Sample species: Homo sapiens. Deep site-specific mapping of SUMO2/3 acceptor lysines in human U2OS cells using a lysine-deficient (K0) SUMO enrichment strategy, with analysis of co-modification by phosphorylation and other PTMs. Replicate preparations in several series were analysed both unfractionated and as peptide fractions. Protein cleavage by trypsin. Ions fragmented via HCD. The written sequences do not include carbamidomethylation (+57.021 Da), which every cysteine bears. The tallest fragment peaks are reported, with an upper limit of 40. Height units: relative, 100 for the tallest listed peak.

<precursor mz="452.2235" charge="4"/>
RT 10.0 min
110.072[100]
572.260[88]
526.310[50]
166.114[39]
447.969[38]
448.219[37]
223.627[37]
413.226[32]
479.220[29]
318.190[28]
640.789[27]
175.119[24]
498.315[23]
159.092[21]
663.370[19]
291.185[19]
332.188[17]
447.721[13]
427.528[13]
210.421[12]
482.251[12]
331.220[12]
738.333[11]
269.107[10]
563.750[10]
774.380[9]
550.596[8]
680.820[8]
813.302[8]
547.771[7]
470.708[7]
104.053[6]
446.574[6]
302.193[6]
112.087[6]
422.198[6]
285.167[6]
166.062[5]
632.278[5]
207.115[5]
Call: RQQLHWNMHEDRR
Match confidence: firm, 99%
Other candidates: -
Molecular formula: C75H116N30O21S
Monoisotopic mass: 1804.8652 Da
Precursor mass error: -0.2 ppm
Explained intensity: 89%
Neutral mass: 1804.865 Da
Order not shown by the fragments: H9-E10
Fragment ions: immonium M at 104.05, immonium H at 110.07, immonium R-NH3 at 112.09, immonium W at 159.09, y2²⁺ at 166.11, y1 at 175.12, b3²⁺ at 207.12, y3²⁺ at 223.63, internal MH at 269.11, b2 at 285.17, y2 at 331.22, b5²⁺ at 332.19, b3 at 413.23, y6²⁺ at 422.20, y9³⁺ at 427.53, prec-H2O⁴⁺ at 447.72, prec-NH3⁴⁺ at 447.97, prec-NH3⁴⁺+i at 448.22, y7-NH3²⁺ at 470.71, y7²⁺ at 479.22, b7²⁺ at 482.25, a4 at 498.32, b4 at 526.31, b8²⁺ at 547.77, y12³⁺ at 550.60, y8-NH3²⁺ at 563.75, y8²⁺ at 572.26, y9-NH3²⁺ at 632.28, y9²⁺ at 640.79, b5 at 663.37, b10²⁺ at 680.82, b11²⁺ at 738.33